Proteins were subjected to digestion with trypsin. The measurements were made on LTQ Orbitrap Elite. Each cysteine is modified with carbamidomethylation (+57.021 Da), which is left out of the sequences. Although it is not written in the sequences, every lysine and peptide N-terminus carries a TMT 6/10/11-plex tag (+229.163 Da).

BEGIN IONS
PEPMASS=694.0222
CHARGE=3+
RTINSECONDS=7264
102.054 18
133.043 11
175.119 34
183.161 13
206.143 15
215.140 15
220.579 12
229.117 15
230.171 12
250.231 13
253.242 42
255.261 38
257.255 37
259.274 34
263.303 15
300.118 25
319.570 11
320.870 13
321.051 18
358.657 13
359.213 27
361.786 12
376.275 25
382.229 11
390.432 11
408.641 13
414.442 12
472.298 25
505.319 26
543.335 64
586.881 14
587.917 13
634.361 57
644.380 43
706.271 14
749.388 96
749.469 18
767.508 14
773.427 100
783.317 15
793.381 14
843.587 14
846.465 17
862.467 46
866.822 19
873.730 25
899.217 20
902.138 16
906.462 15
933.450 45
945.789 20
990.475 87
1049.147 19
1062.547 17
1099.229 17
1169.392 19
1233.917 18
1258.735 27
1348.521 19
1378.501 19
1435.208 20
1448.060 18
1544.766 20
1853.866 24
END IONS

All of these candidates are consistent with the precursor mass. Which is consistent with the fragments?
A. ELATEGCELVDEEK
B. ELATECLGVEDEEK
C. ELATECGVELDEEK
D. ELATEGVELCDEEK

Candidate C.

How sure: 0.99
Peak labels:
| m/z | ion |
|---|---|
| 376.275 | y1 |
| 505.319 | y2 |
| 634.361 | y3 |
| 749.388 | y4 |
| 862.467 | y5 |
| 359.213 | b1 |
| 472.298 | b2 |
| 543.335 | b3 |
| 644.380 | b4 |
| 773.427 | b5 |
| 933.450 | b6 |
| 990.475 | b7 |
| 229.117 | internal-VE |
| 102.054 | immonium E |
| 133.043 | immonium C(cam) |
| 230.171 | tag ion |